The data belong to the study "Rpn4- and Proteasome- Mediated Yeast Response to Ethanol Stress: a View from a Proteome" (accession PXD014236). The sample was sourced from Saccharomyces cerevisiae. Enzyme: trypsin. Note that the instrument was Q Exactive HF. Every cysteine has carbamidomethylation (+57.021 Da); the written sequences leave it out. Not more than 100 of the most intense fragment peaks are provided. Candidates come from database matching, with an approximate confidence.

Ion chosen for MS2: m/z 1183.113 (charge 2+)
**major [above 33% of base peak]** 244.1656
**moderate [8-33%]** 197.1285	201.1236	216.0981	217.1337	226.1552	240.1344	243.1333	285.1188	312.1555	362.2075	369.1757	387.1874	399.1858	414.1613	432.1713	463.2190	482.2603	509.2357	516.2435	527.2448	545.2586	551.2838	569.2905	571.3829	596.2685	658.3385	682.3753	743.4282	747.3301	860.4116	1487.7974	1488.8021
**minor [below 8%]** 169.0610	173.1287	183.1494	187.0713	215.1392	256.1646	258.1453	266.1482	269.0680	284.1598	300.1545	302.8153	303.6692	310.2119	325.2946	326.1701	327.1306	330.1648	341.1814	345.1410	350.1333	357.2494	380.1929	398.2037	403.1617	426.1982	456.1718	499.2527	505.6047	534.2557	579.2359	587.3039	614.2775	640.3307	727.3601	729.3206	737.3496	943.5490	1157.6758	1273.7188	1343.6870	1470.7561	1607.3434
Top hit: GTGSLEGYISQDTLSIGDLTIPK (90%)
Elemental formula: C103H169N25O38
Theoretical neutral mass: 2364.2060 Da
Bond coverage: 9 of 22
Protein: Saccharopepsin (PEP4, P07267)
Residues: 153-175
Protein's organism: Saccharomyces cerevisiae
Observed mass: 2364.211 Da
Stretches of unproven order: G1-G3, S4-E6, G7-I9, S10-D12, T13-L14, S15-I16, G17-D18, L19-T20, P22-K23
Fragment assignments: y2+ 244.1656, y3+ 357.2494, y5+ 571.3829, y7+ 743.4282, y9+ 943.5490, y11+ 1157.6758, y14+ 1487.7974, b3+ 216.0981, b6+ 545.2586, y2-H2O+ 226.1552, y14-NH3+ 1470.7561, b4-H2O+ 285.1188, b5-H2O+ 398.2037, b6-H2O+ 527.2448, b8-H2O+ 747.3301, b9-H2O+ 860.4116, internal GSL-H2O 240.1344, internal GSL 258.1453, internal LEG 300.1545, internal SLE-H2O 312.1555, internal QDT-H2O 327.1306, internal SLE 330.1648, internal QDT 345.1410, internal EGY 350.1333, internal GSLE 387.1874, internal SQDT 432.1713, internal LEGY 463.2190